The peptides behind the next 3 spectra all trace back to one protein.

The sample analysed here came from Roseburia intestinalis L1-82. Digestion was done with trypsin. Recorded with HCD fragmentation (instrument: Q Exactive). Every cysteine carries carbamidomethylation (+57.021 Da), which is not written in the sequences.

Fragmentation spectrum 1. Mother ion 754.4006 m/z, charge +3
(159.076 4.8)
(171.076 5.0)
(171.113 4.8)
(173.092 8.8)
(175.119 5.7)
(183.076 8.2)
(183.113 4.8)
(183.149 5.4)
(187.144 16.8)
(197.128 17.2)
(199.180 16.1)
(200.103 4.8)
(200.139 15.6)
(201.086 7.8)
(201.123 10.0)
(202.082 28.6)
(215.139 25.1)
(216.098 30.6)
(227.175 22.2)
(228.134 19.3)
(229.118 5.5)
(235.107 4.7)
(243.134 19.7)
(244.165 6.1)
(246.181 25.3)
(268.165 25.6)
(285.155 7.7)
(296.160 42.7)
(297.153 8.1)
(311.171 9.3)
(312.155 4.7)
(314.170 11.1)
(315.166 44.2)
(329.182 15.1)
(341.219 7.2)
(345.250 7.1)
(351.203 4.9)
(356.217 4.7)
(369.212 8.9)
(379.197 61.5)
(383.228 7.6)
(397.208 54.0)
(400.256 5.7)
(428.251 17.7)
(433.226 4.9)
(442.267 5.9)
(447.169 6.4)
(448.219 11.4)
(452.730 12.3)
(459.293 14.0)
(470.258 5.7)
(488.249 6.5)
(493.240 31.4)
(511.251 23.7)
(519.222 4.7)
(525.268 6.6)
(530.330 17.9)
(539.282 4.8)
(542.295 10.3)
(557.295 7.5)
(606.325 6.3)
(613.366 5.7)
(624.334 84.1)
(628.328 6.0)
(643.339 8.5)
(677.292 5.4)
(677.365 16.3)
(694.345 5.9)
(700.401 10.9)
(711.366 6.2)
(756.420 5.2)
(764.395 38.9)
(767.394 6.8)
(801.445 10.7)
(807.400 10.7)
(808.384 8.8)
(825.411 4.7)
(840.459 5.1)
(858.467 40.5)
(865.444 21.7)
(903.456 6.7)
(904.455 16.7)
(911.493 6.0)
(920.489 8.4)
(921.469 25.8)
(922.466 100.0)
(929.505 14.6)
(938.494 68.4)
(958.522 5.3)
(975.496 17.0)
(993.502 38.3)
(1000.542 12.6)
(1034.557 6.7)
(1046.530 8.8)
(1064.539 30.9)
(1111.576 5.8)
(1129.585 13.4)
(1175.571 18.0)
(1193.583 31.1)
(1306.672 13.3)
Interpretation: QALTNLSNLLEAAGTSM(ox)ANVVK (near certain)
Annotated peaks:
ion	m/z
internal GT	159.076
internal EA-28	173.092
b(2)-17	183.076
internal LS-18	183.113
internal LT-28	187.144
internal LT-18	197.128
internal LL-28	199.180
b(2)	200.103
internal NL-28	200.139
internal EA	201.086
internal LS	201.123
internal SN	202.082
internal LT	215.139
internal TN	216.098
internal LL	227.175
internal NL	228.134
internal LE	243.134
y(2)	246.181
internal ANV	285.155
b(3)-17	296.160
internal NLS-18	297.153
internal LTN-18	311.171
internal LEA	314.170
internal NLS	315.166
internal LTN	329.182
internal NLL	341.219
y(3)	345.250
internal LLE	356.217
b(4)-17	397.208
internal LSNL	428.251
y(8)^2	433.226
y(4)-17	442.267
y(9)-18^2	452.730
y(4)	459.293
internal NLLE	470.258
y(10)-18^2	488.249
b(5)-17	511.251
y(5)	530.330
y(6)-64	613.366
b(6)-17	624.334
y(6)	677.365
y(7)-64	700.401
b(7)-17	711.366
y(7)	764.395
y(15)^2	767.394
y(8)-64	801.445
b(8)-17	825.411
y(9)-64	858.467
y(8)	865.444
y(9)-18	904.455
y(9)	922.466
y(10)-64	929.505
b(9)-17	938.494
y(10)-18	975.496
y(10)	993.502
y(11)-64	1000.542
y(11)-18	1046.530
y(11)	1064.539
y(12)-64	1129.585
y(12)-18	1175.571
y(12)	1193.583
y(13)	1306.672

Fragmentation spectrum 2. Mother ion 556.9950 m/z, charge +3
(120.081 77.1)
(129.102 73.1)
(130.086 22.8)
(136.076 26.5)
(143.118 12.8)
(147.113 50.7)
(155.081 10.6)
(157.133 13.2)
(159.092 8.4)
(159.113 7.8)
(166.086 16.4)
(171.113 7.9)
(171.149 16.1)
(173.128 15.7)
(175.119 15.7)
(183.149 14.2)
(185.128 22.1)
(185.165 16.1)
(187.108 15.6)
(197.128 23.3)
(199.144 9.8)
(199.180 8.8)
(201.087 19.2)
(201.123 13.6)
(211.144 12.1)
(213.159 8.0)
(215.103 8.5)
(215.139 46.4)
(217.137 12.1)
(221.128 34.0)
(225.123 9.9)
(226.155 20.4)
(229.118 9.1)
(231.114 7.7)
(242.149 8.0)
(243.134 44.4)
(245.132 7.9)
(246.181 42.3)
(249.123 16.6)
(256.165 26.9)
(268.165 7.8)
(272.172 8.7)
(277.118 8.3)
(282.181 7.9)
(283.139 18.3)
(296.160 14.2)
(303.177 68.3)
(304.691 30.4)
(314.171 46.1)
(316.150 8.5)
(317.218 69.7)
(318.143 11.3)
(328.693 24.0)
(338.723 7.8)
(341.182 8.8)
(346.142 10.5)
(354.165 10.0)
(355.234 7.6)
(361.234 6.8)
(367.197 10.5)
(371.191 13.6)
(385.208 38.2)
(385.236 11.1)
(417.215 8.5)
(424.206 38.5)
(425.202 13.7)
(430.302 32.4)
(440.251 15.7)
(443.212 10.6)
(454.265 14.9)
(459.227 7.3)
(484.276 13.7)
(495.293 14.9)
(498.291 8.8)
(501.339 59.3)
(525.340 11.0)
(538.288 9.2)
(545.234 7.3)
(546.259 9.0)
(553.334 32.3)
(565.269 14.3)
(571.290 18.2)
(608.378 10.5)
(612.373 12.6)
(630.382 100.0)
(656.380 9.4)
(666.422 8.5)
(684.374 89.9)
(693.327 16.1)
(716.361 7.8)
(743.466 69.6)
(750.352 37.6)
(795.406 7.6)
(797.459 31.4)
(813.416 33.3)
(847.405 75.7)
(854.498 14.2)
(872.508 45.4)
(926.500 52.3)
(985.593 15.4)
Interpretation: LPKDVMLEIEAIAVK (near certain)
Annotated peaks:
ion	m/z
y(1)-18	129.102
y(1)-17	130.086
y(1)	147.113
y(3)^2	159.113
a(2)	183.149
b(2)	211.144
y(2)	246.181
internal AIA	256.165
b(5)-18^2	268.165
internal IEA-18	296.160
internal IEA	314.171
y(3)	317.218
internal PKD	341.182
internal DVM	346.142
internal AIAV	355.234
internal EAIA	385.208
y(4)	430.302
internal PKDV	440.251
internal EIEA	443.212
b(4)	454.265
internal DVML	459.227
y(5)	501.339
a(5)	525.340
b(5)	553.334
internal PKDVM	571.290
y(6)-18	612.373
y(6)	630.382
a(6)	656.380
b(6)	684.374
y(7)	743.466
b(7)	797.459
y(8)-18	854.498
y(8)	872.508
b(8)	926.500
y(9)	985.593
Looks chimeric with: TFSVEFLPGQFDQR, 3+, precursor 557.61. Ions: y(1) 175.119, b(2) 249.123, y(2) 303.177, y(4) 565.269, y(5) 693.327, y(6) 750.352, y(7) 847.405

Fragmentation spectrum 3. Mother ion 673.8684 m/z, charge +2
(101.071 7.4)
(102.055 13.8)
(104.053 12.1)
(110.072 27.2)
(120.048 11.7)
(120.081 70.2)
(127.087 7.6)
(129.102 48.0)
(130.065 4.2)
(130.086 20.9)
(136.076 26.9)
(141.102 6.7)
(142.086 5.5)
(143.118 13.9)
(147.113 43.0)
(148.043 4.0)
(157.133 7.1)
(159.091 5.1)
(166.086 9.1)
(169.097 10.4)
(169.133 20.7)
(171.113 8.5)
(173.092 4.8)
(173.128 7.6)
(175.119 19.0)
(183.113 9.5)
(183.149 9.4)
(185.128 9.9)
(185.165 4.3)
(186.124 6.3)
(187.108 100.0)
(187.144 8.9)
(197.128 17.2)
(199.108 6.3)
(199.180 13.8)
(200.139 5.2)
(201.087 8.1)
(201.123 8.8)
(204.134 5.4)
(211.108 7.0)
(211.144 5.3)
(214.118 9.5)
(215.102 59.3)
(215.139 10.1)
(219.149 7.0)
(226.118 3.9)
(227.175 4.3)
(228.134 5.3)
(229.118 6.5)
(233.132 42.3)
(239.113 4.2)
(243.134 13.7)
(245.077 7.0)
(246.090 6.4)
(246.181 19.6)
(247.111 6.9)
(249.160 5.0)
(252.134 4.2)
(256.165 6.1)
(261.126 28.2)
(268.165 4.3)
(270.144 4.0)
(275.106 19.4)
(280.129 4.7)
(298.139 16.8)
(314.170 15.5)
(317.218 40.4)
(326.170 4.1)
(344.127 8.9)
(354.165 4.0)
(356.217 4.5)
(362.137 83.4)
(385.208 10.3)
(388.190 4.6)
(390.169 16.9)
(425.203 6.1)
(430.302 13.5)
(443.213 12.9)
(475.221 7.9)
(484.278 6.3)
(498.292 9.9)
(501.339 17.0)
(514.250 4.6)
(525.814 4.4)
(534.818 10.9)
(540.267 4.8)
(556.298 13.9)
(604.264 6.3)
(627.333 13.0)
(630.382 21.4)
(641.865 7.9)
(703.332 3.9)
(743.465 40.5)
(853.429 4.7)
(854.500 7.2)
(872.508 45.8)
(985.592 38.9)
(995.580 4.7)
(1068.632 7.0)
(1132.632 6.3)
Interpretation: DVM(ox)LEIEAIAVK (near certain)
Annotated peaks:
ion	m/z
immonium E	102.055
immonium M	104.053
y(1)-18	129.102
y(1)-17	130.086
internal AV-28	143.118
y(1)	147.113
internal AI-28	157.133
internal AV	171.113
internal EA-28	173.092
internal AI	185.128
a(2)	187.108
internal EA	201.087
b(2)	215.102
internal LE-28	215.139
internal M(ox)L-28	233.132
internal LE	243.134
y(2)	246.181
internal VM(ox)	247.111
internal AIA	256.165
internal M(ox)L	261.126
b(3)-64	298.139
internal IEA	314.170
y(3)	317.218
b(3)-18	344.127
internal LEI	356.217
b(3)	362.137
internal EAIA	385.208
internal M(ox)LE	390.169
y(4)	430.302
internal EIEA	443.213
b(4)	475.221
y(5)	501.339
b(5)-64	540.267
b(5)	604.264
y(6)	630.382
precursor-64^2	641.865
y(7)	743.465
b(8)-64	853.429
y(8)-18	854.500
y(8)	872.508
y(9)	985.592
y(10)-64	1068.632
y(10)	1132.632

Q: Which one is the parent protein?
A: Putative endoribonuclease L-PSP (RIL182_00607, C7G5B3).

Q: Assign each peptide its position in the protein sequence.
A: QALTNLSNLLEAAGTSMANVVK (52-73), LPKDVMLEIEAIAVK (110-124), DVMLEIEAIAVK (113-124).

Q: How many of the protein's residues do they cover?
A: 37 of 124 residues, which is 30%.